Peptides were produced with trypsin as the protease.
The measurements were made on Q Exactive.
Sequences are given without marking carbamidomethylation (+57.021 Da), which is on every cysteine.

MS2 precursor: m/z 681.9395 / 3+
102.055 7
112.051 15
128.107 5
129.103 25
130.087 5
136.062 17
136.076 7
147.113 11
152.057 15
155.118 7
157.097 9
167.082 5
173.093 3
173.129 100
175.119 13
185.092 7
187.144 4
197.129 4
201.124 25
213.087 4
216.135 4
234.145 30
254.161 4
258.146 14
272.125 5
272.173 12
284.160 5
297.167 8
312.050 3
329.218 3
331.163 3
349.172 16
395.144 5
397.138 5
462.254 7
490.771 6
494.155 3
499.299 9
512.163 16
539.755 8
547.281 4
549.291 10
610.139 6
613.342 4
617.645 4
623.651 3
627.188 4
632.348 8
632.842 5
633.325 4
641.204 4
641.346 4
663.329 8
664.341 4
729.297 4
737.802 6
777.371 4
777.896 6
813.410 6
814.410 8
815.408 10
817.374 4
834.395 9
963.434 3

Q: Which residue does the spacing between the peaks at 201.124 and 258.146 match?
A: The residue mass of glycine (G) is 57.021, which matches the gap of 57.022.

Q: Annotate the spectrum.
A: y1 at 147.113 | y2 at 234.145 | y3 at 349.172 | y4 at 462.254 | y5 at 549.291 | y6 at 663.329 | y7 at 777.371 | y8 at 834.395 | y9 at 963.434 | b2 at 201.124 | b3 at 258.146 | y1-H2O at 129.103 | y1-NH3 at 130.087 | y2-H2O at 216.135 | y3-H2O at 331.163 | y8-NH3 at 817.374 | y14-H3PO4 2+ at 737.802 | a2 at 173.129 | GV internal at 157.097 | DP-CO internal at 185.092 | DP internal at 213.087 | GVD internal at 272.125 | PDS[Phospho]DD internal at 610.139 | E immonium at 102.055

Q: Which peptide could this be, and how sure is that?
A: SIGVDPDS[Phospho]DDEGNNSLDSK - very high